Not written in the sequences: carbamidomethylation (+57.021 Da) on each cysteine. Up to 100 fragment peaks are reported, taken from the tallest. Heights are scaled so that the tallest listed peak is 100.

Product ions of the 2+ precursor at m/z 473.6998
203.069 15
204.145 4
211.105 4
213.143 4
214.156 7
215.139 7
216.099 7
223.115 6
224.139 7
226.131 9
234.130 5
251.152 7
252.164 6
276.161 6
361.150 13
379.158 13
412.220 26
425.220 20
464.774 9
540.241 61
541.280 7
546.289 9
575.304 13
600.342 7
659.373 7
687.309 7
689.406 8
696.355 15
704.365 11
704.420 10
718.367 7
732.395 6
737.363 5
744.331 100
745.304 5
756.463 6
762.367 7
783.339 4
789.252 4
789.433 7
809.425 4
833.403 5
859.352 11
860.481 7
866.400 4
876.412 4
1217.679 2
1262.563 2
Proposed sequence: SDGFDSYR
Confidence: high
Molecular formula: C40H55N11O16; Theoretical neutral mass: 945.3828 Da; Precursor error: +2.3 ppm; Backbone bonds with an ion: 5 of 7; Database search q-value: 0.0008; Precursor neutral mass: 945.385 Da; Order taken from the database: S6-R8
Ion assignments: 203.069 -> b(2) | 425.220 -> y(3) | 540.241 -> y(4) | 687.309 -> y(5) | 744.331 -> y(6) | 859.352 -> y(7)

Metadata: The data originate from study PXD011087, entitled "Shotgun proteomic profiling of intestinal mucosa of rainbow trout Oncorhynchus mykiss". Taxonomy: Oncorhynchus mykiss. Conditions of this sample: material: posterior intestinal mucosa; treatment: Yersinia ruckeri biotype 2 (A7959-11) bath exposure; time: 3 days post exposure; extract: FASP tryptic digest. Digestion enzyme: trypsin. Data were collected on TripleTOF 5600.